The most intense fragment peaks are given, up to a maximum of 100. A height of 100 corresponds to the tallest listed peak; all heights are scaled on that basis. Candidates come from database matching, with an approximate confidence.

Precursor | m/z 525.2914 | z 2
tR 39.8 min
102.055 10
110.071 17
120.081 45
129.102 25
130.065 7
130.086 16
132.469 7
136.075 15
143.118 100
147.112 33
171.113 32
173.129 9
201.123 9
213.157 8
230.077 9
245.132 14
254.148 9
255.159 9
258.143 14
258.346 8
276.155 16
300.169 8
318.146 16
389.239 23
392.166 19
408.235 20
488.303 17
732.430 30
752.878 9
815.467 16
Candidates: {"GLM(ox)MLVLEK": "secure"}
Modified residues: oxidation on M3; Chemical formula: C46H84N10O13S2; Monoisotopic mass: 1048.5661 Da; Precursor error: +2.1 ppm; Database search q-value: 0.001; Protein match: RAD50-interacting protein 1 (RINT1, Q6NUQ1)
Ions assigned: y1 (147.112); y2 (276.155); y3 (389.239); y4 (488.303); y6 (732.430); b2 (171.113); b3 (318.146); y1-H2O (129.102); y1-NH3 (130.086); y2-H2O (258.143); y7-CH4SO (815.467); b3-CH4SO (254.148); a2 (143.118); LV internal (213.157); ML internal (245.132); LM(ox)M internal (392.166); Imm-E (102.055)

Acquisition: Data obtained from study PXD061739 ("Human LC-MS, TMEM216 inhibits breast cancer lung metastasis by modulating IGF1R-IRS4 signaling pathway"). This one is from Homo sapiens. Experimental condition: strain: 293FT; material: cells; genotype: Flag-TMEM216 expression; treatment: Flag pull-down, bait TMEM216; extract: anti-Flag affinity eluate, SDS-PAGE gel band. Digestion of the proteins employed trypsin. How were the spectra acquired? On Q Exactive, using HCD.